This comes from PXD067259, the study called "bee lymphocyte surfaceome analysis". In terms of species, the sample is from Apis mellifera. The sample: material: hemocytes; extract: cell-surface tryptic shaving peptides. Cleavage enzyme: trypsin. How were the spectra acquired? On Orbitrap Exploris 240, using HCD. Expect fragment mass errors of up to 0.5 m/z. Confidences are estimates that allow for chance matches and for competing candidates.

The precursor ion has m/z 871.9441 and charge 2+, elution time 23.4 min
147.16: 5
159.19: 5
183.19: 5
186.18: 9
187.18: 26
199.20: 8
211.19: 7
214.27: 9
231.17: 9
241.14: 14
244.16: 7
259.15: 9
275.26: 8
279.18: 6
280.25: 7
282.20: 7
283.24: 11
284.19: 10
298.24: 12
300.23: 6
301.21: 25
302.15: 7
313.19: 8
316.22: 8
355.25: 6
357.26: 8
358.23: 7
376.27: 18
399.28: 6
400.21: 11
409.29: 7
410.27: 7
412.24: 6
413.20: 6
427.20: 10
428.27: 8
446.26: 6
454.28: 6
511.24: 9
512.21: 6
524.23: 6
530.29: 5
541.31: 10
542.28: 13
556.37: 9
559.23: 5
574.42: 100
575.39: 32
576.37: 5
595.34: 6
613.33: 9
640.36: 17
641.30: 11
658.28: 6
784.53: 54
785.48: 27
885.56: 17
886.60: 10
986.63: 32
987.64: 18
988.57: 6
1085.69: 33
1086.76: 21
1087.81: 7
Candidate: EEGENVVTTPLPTTGAK
Confidence: high, 99%
Modified residues: none | Chemical formula: C74H123N19O29 | Monoisotopic mass: 1741.8734 Da | Precursor error: +0.1 ppm | Matched intensity: 61% | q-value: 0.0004 | Source protein: Coatomer subunit delta (552346, A0A7M7TFV7) | Location: 247-263 | Taxon: Apis mellifera | Observed mass: 1741.874 Da | Order not fixed by the main ion series: E4-N5, P10-L11, P12-T13, G15-A16
Identified fragments: 574.42: y6, 784.53: y8, 1085.69: y11, 986.63: y10, 575.39: y6 isotope, 785.48: y8 isotope, 1086.76: y11 isotope, 987.64: y10 isotope, 376.27: y4, 885.56: y9, 640.36: b6-H2O, 241.14: b2-H2O, 542.28: b5-NH3, 298.24: b3-H2O, 427.20: b4-H2O, 541.31: b5-H2O, 886.60: y9 isotope, 556.37: y6-H2O, 259.15: b2, 231.17: a2, 316.22: b3, 275.26: y3, 658.28: b6, 147.16: y1, 559.23: b5